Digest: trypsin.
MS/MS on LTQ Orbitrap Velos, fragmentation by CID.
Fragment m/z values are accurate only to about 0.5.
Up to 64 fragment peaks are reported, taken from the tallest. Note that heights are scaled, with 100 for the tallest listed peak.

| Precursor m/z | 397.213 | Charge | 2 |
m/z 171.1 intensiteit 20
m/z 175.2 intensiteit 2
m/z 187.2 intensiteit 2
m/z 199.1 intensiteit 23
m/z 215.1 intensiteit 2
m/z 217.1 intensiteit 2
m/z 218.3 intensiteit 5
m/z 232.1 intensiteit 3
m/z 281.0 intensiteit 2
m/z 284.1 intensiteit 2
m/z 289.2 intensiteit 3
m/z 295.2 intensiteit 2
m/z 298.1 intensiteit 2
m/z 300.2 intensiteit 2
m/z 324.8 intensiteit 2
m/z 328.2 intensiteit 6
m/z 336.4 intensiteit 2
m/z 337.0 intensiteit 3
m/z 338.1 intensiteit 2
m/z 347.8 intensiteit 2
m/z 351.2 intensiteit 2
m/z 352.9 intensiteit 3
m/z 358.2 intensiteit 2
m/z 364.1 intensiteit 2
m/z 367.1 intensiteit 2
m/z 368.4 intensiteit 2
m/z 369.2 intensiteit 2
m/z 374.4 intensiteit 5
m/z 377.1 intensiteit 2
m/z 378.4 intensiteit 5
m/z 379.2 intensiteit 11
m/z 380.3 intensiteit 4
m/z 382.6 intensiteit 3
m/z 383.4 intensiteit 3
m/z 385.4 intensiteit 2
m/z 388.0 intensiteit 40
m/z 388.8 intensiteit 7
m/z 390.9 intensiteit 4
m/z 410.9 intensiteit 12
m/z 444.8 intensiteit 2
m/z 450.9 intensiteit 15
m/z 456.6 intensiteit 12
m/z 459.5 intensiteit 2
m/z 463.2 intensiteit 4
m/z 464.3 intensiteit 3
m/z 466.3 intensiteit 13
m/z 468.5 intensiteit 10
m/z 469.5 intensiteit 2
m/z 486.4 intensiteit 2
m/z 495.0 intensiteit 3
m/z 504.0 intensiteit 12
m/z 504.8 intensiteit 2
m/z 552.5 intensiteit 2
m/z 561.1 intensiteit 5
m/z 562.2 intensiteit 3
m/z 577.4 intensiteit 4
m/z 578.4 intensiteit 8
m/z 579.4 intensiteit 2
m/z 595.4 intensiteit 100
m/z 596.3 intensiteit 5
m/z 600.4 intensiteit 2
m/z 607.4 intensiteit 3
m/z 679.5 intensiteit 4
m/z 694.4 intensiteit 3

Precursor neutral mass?
792.411 Da [(m/z − 1.00728) × 2].

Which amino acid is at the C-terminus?
Arginine (R)

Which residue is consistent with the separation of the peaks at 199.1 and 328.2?
Between the peaks lies a gap of 129.1, matching glutamate (E), for which the residue mass is 129.0.

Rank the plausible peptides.
VVEAYGR
Match confidence: highly likely
Alternatives: -

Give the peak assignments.
a2: 171.1
y1: 175.2
b2: 199.1
y2-NH3: 215.1
y2: 232.1
b3: 328.2
parent-H2O^2: 388.0
y4: 466.3
y5-H2O: 577.4
y5-NH3: 578.4
y5-NH3 13C: 579.4
y5: 595.4
y5 13C: 596.3
y6: 694.4

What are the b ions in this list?
b2 and b3.

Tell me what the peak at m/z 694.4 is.
The peak at m/z 694.4 is assigned to y6, which represents the last 6 residues (VEAYGR), charge 1+.

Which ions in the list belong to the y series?
y1, y2, y4, y5 and y6.

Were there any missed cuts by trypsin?
The peptide contains none.